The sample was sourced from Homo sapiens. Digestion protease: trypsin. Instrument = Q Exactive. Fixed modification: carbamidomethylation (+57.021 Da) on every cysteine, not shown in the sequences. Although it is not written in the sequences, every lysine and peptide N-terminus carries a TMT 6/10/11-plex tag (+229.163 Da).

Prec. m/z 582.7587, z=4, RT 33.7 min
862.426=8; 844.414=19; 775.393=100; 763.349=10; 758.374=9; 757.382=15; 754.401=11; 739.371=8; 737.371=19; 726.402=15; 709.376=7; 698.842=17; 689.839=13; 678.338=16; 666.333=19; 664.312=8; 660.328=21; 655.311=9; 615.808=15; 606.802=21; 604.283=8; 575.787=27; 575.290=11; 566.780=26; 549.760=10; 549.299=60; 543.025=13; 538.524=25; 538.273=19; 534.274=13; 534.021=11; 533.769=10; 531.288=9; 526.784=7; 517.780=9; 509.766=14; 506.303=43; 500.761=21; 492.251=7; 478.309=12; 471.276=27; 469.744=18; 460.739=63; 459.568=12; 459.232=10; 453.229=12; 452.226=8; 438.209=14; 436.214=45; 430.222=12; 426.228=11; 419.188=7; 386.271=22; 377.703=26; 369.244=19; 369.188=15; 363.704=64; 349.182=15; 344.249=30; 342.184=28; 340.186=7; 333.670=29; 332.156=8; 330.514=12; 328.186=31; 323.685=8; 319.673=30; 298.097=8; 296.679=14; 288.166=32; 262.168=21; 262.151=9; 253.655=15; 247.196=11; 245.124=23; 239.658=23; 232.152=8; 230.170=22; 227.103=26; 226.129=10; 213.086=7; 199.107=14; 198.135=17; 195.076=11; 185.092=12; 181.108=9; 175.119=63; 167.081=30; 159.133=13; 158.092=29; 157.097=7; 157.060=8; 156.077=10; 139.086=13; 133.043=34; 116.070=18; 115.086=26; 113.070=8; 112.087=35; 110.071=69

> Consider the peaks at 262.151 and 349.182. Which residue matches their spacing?
The gap is 87.031, which matches serine (S), residue mass 87.032.

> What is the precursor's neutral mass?
2327.006 Da [(m/z − 1.00728) × 4].

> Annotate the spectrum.
y(1) = 175.119, y(2) = 262.151, y(3) = 349.182, y(4) = 436.214, y(5) = 549.299, y(6) = 678.338, y(7) = 775.393, b(1) = 386.271, b(2)^2+ = 262.168, b(3)^2+ = 342.184, b(4) = 754.401, b(4)^2+ = 377.703, b(5)^2+ = 426.228, y(1)-NH3 = 158.092, y(2)-NH3 = 245.124, y(3)-NH3 = 332.156, y(4)-NH3 = 419.188, y(5)-H2O = 531.288, y(6)-H2O = 660.328, y(7)-H2O = 757.382, y(7)-NH3 = 758.374, y(8)-H3PO4 = 844.414, y(9)-H3PO4^2+ = 500.761, y(11)-H3PO4^2+ = 606.802, b(2)-NH3 = 506.303, b(2)-NH3^2+ = 253.655, b(3)-NH3 = 666.333, b(3)-NH3^2+ = 333.670, b(4)-NH3 = 737.371, b(4)-NH3^2+ = 369.188, b(6)-H3PO4^2+ = 460.739, b(8)-H3PO4^2+ = 566.780, a(4) = 726.402, internal-PD-CO = 185.092, internal-PE-CO = 199.107, internal-PD = 213.086, internal-PE = 227.103, internal-HC = 298.097, internal-PEL = 340.186, imm. H = 110.071, imm. R-NH3 = 112.087, imm. C(cam) = 133.043, cleaved tag = 230.170

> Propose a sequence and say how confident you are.
RHCAPS(ph)PDRS(ph)PELSSSR
Est. probability: 99%

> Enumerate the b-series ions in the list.
b1, b2, b3, b4 and b5.

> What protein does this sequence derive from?
RNA-binding protein 15 (RBM15, Q96T37), residues 665 to 681.

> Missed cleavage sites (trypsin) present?
Number missed: 2, directly after R1 and R9.